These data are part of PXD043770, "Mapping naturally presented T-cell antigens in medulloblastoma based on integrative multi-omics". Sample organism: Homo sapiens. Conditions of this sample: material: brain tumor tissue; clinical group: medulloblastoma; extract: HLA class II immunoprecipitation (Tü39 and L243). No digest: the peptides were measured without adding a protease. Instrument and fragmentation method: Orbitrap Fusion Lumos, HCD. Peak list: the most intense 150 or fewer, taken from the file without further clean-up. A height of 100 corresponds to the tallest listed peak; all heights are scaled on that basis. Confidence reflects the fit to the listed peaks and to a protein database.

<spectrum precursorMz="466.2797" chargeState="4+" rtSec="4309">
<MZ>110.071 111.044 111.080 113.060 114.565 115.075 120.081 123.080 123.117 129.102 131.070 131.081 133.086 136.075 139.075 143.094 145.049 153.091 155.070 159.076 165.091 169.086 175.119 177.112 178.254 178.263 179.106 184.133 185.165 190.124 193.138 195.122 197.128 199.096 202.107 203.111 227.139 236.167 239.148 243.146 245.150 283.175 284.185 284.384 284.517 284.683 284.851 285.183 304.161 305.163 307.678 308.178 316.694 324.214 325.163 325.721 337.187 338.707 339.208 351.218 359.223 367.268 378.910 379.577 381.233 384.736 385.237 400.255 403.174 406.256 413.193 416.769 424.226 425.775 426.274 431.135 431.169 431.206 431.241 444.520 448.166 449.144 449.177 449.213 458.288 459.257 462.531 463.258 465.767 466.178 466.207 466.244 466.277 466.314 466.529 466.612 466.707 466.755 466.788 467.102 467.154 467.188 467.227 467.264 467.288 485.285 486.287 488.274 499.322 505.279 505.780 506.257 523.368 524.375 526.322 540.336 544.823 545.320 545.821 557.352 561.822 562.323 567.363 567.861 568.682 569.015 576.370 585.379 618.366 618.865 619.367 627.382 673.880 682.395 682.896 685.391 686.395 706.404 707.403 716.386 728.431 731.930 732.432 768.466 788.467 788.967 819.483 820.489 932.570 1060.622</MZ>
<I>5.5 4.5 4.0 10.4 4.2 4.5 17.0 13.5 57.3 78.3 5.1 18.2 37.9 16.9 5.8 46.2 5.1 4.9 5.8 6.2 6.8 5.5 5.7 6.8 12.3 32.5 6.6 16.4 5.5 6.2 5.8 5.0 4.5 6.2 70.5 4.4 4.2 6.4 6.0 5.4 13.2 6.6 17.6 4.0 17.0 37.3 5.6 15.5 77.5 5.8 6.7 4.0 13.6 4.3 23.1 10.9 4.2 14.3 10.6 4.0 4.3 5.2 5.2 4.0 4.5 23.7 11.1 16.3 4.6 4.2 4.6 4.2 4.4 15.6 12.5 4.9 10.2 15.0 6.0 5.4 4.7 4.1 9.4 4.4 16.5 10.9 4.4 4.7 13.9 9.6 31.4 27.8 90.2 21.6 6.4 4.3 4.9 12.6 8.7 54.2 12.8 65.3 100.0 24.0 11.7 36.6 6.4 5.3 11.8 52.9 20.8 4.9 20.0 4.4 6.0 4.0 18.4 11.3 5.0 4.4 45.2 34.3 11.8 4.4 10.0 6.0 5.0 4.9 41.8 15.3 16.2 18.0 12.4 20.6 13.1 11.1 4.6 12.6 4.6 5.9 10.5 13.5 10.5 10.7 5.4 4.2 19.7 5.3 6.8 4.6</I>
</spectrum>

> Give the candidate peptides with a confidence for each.
* SAKLVQILHRLLADER (confident)

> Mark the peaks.
110.071 imm. H, 131.081 a2+, 159.076 b2+, 175.119 y1+, 304.161 y2+, 305.163 y2+ isotope, 337.187 y8+++, 400.255 b4+, 444.520 y15++++, 466.277 precursor++++, 466.529 precursor++++ isotope, 499.322 b5+, 505.279 y8++, 505.780 y8++ isotope, 561.822 y9++, 562.323 y9++ isotope, 568.682 y14+++, 569.015 y14+++ isotope, 618.366 y10++, 618.865 y10++ isotope, 619.367 y10++ 2nd isotope, 627.382 b6+, 673.880 y11-NH3++, 682.395 y11++, 682.896 y11++ isotope, 716.386 y6+, 731.930 y12++, 732.432 y12++ isotope, 788.467 y13++, 788.967 y13++ isotope